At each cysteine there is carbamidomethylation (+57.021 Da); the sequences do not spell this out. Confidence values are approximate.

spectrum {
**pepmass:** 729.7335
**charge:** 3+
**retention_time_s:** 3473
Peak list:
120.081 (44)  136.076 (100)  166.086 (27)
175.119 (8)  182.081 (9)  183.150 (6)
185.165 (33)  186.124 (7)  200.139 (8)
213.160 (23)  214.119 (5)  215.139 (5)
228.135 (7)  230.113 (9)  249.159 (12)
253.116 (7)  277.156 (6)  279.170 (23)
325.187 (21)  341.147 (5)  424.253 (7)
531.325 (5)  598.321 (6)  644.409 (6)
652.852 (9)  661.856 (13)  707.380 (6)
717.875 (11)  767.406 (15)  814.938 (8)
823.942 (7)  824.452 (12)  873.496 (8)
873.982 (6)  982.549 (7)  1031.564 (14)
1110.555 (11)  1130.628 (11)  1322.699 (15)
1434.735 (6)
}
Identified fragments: 120.081 imm(F); 136.076 imm(Y); 166.086 y1; 185.165 a2; 186.124 internal NV-CO; 200.139 internal LN-CO; 213.160 b2; 214.119 internal NV; 215.139 internal LT; 228.135 internal LN; 249.159 internal YL-CO; 277.156 internal YL; 279.170 y2; 325.187 internal PLN; 341.147 internal PDQ; 424.253 internal PLNV; 598.321 b7-H2O; 652.852 b13-H2O²⁺; 661.856 b13²⁺; 707.380 internal PLRPDQ; 814.938 b16-H2O²⁺; 823.942 b16²⁺; 1322.699 b13
Best match: VLTGSGTPLRPDQPLNVYLF (0.90)
PTMs: none; Theoretical neutral mass: 2186.1736 Da; Bonds covered: 5 of 19; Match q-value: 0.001; Observed mass: 2186.179 Da; Peptide ends: one end was not made by the enzyme; Order not shown by the fragments: V1-L2, T3-Q13, P14-N16, V17-Y18

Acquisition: The origin of the sample is Olea europaea subsp. europaea. Sample conditions: strain: cultivar Galega vulgar, embryogenic line; material: conditioned culture medium (secretome). The digestion used trypsin. The data come from Orbitrap Exploris 240.